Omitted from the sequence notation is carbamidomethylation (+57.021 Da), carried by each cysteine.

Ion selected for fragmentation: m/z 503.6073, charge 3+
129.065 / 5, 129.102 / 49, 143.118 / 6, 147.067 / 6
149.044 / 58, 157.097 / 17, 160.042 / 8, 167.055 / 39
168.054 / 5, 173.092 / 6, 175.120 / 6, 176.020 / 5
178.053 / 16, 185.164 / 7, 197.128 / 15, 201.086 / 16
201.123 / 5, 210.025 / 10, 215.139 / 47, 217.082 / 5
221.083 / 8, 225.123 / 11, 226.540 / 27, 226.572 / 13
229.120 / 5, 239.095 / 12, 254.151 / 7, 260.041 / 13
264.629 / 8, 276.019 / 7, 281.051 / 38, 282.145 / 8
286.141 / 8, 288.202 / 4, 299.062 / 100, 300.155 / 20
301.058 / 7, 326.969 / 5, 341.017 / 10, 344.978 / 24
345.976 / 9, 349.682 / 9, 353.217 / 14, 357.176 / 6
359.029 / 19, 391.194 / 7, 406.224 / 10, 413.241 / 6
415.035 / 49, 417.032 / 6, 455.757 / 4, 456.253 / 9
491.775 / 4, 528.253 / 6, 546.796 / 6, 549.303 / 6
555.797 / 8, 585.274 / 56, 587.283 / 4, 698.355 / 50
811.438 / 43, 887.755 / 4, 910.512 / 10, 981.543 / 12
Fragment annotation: y_1 +R 175.120; y_3 +SE 391.194; y_4 +H 528.253; y_4^2+ 264.629; y_5 +G 585.274; y_6 +I 698.355; y_6^2+ 349.682; y_7 +I 811.438; y_7^2+ 406.224; y_8 +V 910.512; y_8^2+ 455.757; y_10^2+ +EA 555.797; b_3 +ELG 300.155; y_10-H2O^2+ 546.796; b_2-H2O 225.123; b_3-H2O 282.145; a_2 215.139; internal-GVE 286.141; internal-GVEA 357.176; internal-EAVI 413.241
Best candidate: ELGVEAVIIGHSER (confidence 99%)
Monoisotopic mass: 1507.7995 Da | Bonds covered: 9 of 13 | Neutral mass: 1507.800 Da

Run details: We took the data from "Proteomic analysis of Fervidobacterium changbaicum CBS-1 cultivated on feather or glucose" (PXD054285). Derived from Fervidobacterium changbaicum. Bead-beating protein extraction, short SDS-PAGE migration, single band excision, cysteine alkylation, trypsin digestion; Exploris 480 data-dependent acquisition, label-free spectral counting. Experimental condition: strain: CBS-1; genome: CP026721. Proteins were digested with trypsin. Which instrument? Orbitrap Exploris 480.